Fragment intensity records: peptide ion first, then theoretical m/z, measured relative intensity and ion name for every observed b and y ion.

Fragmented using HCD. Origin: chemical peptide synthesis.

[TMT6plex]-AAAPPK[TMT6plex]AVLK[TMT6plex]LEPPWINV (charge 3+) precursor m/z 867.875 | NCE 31
• 232.129 (I=10) "y2"
• 301.207 (I=5) "b1"
• 345.213 (I=3) "y3"
• 372.244 (I=6) "b2"
• 443.282 (I=19) "b3"
• 497.826 (I=4) "b6 2+"
• 533.345 (I=5) "b7 2+"
• 582.879 (I=9) "b8 2+"
• 628.345 (I=3) "y5"
• 639.421 (I=6) "b9 2+"
• 725.398 (I=61) "y6"
• 818.050 (I=12) "b10 2+"
• 874.592 (I=16) "b11 2+"
• 939.113 (I=100) "b12 2+"
• 987.640 (I=4) "b13 2+"
• 1080.172 (I=3) "y15 2+"
• 1115.690 (I=4) "y16 2+"
• 1129.206 (I=8) "b15 2+"
• 1151.209 (I=1) "y17 2+"
• 1164.750 (I=2) "b8"
• 1185.748 (I=5) "b16 2+"
• 1324.783 (I=1) "y9"

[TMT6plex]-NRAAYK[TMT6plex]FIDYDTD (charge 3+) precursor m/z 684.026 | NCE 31
• 134.045 (I=8) "y1"
• 235.092 (I=58) "y2"
• 250.661 (I=25) "b2 2+"
• 350.119 (I=8) "y3"
• 581.858 (I=17) "b6 2+"
• 655.393 (I=17) "b7 2+"
• 711.935 (I=25) "b8 2+"
• 769.448 (I=83) "b9 2+"
• 850.980 (I=17) "b10 2+"
• 908.493 (I=100) "b11 2+"

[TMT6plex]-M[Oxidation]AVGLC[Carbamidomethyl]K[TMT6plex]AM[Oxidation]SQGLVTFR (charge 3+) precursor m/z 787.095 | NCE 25
• 175.119 (I=100) "y1"
• 377.206 (I=67) "b1"
• 547.311 (I=33) "b3"
• 770.409 (I=33) "b10 2+"
• 906.987 (I=67) "y14 2+"
• 907.500 (I=100) "y8"
• 919.491 (I=33) "b13 2+"
• 956.521 (I=33) "y15 2+"
• 969.025 (I=33) "b14 2+"
• 992.039 (I=67) "y16 2+"
• 1093.083 (I=33) "b16 2+"

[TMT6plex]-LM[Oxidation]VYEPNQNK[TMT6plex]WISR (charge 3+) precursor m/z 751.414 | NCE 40
• 175.119 (I=44) "y1"
• 262.151 (I=18) "y2"
• 343.254 (I=69) "b1"
• 375.235 (I=12) "y3"
• 459.790 (I=4) "y5 2+"
• 490.290 (I=22) "b2"
• 516.811 (I=6) "y6 2+"
• 561.314 (I=17) "y4"
• 580.841 (I=7) "y7 2+"
• 589.358 (I=19) "b3"
• 637.862 (I=10) "y8 2+"
• 686.388 (I=100) "y9 2+"
• 750.910 (I=12) "y10 2+"
• 752.421 (I=16) "b4"
• 832.441 (I=15) "y11 2+"
• 846.463 (I=3) "b10 2+"
• 881.464 (I=22) "b5"
• 881.976 (I=14) "y12 2+"
• 918.572 (I=8) "y5"
• 996.045 (I=3) "b12 2+"
• 1032.615 (I=12) "y6"
• 1092.560 (I=3) "b7"
• 1160.674 (I=8) "y7"
• 1274.717 (I=8) "y8"
• 1371.769 (I=52) "y9"
• 1500.812 (I=11) "y10"
• 1663.875 (I=11) "y11"
• 1877.998 (I=4) "b11"

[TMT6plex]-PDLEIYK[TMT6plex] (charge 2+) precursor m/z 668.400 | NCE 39
• 327.223 (I=1) "b1"
• 376.276 (I=44) "y1"
• 442.250 (I=100) "b2"
• 539.339 (I=47) "y2"
• 555.334 (I=19) "b3"
• 652.423 (I=31) "y3"
• 684.377 (I=58) "b4"
• 781.466 (I=16) "y4"
• 797.461 (I=27) "b5"
• 894.550 (I=27) "y5"
• 960.524 (I=8) "b6"
• 1009.577 (I=4) "y6"

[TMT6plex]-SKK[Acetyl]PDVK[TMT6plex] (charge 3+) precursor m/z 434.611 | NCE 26
• 308.205 (I=87) "b3 2+"
• 344.216 (I=100) "y4 2+"
• 356.731 (I=1) "b4 2+"
• 376.276 (I=38) "y1"
• 414.245 (I=5) "b5 2+"
• 429.268 (I=17) "y5 2+"
• 445.297 (I=54) "b2"
• 463.779 (I=7) "b6 2+"
• 475.344 (I=29) "y2"
• 590.371 (I=16) "y3"
• 615.403 (I=48) "b3"
• 687.424 (I=70) "y4"

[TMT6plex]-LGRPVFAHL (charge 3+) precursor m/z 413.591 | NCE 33
• 132.102 (I=10) "y1"
• 269.161 (I=11) "y2"
• 278.692 (I=13) "b3 2+"
• 343.254 (I=5) "b1"
• 376.753 (I=7) "b5 2+"
• 400.276 (I=4) "b2"
• 450.287 (I=35) "b6 2+"
• 485.805 (I=100) "b7 2+"
• 487.266 (I=3) "y4"
• 554.335 (I=19) "b8 2+"
• 683.388 (I=3) "y6"
• 899.566 (I=3) "b6"
• 970.604 (I=6) "b7"

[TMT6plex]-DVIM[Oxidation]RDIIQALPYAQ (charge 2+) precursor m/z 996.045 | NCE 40
• 147.076 (I=100) "y1"
• 218.114 (I=94) "y2"
• 345.197 (I=78) "b1"
• 381.177 (I=17) "y3"
• 444.266 (I=53) "b2"
• 478.230 (I=56) "y4"
• 544.802 (I=14) "b7 2+"
• 557.350 (I=58) "b3"
• 601.344 (I=8) "b8 2+"
• 665.374 (I=78) "b9 2+"
• 700.892 (I=33) "b10 2+"
• 704.385 (I=14) "b4"
• 757.434 (I=11) "b11 2+"

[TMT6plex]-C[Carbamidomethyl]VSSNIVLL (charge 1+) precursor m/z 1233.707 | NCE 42
• 390.201 (I=100) "b1"
• 489.269 (I=32) "b2"
• 576.301 (I=33) "b3"
• 663.333 (I=29) "b4"
• 777.376 (I=54) "b5"
• 890.460 (I=5) "b6"

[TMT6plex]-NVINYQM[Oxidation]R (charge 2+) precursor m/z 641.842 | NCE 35
• 175.119 (I=51) "y1"
• 344.213 (I=68) "b1"
• 443.282 (I=88) "b2"
• 450.213 (I=1) "y3"
• 556.366 (I=61) "b3"
• 613.276 (I=1) "y4"
• 670.409 (I=100) "b4"
• 727.319 (I=2) "y5"
• 833.472 (I=40) "b5"
• 840.403 (I=2) "y6"
• 939.472 (I=1) "y7"
• 961.530 (I=24) "b6"